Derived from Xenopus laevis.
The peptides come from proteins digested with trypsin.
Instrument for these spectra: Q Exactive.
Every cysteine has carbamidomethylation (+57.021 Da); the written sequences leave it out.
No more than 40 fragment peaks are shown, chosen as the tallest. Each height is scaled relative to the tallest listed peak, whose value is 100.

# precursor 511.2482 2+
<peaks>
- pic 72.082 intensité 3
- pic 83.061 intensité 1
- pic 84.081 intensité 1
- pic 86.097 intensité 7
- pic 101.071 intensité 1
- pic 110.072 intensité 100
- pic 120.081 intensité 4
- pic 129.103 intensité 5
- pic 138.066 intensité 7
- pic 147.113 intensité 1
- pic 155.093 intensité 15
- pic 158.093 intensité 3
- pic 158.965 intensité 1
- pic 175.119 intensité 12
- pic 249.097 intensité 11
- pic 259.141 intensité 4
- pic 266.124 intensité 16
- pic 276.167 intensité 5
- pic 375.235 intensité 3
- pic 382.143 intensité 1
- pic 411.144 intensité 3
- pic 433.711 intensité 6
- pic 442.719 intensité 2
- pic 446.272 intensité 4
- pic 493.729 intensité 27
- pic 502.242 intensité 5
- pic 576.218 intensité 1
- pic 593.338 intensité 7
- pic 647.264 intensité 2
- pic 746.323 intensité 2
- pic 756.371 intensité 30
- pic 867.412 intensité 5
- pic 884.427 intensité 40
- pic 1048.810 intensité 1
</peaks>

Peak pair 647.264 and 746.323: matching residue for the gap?
Gap 99.059: valine (V), residue mass 99.068.

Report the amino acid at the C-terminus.
R, that is, arginine.

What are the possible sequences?
1. HQM(diox)FAVTR - strong, 90%

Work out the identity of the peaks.
72.082  Imm-V
101.071  Imm-Q
110.072  Imm-H
120.081  Imm-F
158.093  y1-NH3
175.119  y1
249.097  b2-NH3
259.141  y2-NH3
266.124  b2
276.167  y2
375.235  y3
382.143  M(diox)FA internal
411.144  b3-H2O
433.711  y7-H2O++
442.719  y7++
446.272  y4
502.242  prec-H2O++
576.218  b4
593.338  y5
647.264  b5
746.323  b6
756.371  y6
867.412  y7-NH3
884.427  y7

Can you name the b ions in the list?
b2, b4, b5 and b6.

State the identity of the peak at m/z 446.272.
For m/z 446.272, the assignment is y4: the last 4 residues (AVTR), charge 1+.

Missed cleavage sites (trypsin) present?
Zero missed sites.

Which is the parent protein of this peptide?
Vitellogenin B1 (vtg b1, Q7SZF6), residues 913 to 920 (not unique: other genes encoding it, 3).